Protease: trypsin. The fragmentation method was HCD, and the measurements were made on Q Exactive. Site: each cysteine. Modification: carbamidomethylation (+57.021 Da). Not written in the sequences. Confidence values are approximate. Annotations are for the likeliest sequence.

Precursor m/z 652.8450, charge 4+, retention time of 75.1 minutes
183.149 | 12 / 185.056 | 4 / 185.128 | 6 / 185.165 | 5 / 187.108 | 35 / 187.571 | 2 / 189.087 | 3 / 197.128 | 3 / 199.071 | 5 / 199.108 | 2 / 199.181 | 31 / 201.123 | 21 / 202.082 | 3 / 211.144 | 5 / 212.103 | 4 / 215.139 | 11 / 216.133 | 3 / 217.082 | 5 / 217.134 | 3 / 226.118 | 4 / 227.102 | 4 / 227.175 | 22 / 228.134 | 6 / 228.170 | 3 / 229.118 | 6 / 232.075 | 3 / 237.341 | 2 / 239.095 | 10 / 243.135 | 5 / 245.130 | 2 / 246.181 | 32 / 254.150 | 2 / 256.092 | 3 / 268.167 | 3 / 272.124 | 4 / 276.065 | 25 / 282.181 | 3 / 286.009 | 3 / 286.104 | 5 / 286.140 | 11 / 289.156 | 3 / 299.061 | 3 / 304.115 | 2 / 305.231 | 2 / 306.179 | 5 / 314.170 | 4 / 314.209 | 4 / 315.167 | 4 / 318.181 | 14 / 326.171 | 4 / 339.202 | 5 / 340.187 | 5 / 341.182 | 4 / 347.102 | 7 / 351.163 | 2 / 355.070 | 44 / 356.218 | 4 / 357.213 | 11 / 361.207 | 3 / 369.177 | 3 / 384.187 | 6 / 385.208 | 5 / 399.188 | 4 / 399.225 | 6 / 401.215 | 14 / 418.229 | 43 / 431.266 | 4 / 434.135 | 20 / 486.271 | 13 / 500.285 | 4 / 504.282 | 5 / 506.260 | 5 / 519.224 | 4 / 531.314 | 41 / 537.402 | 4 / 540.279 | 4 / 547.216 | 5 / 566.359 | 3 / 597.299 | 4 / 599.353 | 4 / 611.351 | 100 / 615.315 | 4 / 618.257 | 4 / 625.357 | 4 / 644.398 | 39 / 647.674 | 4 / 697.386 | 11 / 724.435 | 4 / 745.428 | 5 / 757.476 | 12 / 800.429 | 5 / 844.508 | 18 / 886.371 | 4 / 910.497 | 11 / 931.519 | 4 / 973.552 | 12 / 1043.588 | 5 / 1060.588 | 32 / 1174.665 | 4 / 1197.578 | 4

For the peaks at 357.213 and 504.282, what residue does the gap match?
The difference is 147.069, which corresponds to phenylalanine (F), residue mass 147.068.

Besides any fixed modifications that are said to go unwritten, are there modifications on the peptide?
None.

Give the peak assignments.
b2 = 187.108 | y2-H2O = 228.170 | y2 = 246.181 | internal GDV = 272.124 | b3-H2O = 282.181 | internal SES-H2O = 286.104 | internal LGD = 286.140 | internal SES = 304.115 | internal SIL = 314.209 | internal LSN = 315.167 | internal LGF = 318.181 | b4-H2O = 339.202 | internal ACD = 347.102 | b4 = 357.213 | y3 = 361.207 | internal LGDV = 385.208 | internal LLGD = 399.225 | y4 = 418.229 | internal LGFL = 431.266 | internal SACD = 434.135 | b5-H2O = 486.271 | b5 = 504.282 | y5 = 531.314 | b6-H2O = 599.353 | y6 = 644.398 | y7 = 757.476 | b8-H2O = 800.429 | y8 = 844.508 | b9 = 931.519 | y9 = 973.552 | y10 = 1060.588

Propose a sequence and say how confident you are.
SVLGFLSNIASACDISESILLGDVK, 99%

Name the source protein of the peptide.
Glucose-1-phosphate adenylyltransferase (glgC, B6EQL6), residues 341 to 365.

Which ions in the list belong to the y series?
y2, y3, y4, y5, y6, y7, y8, y9 and y10.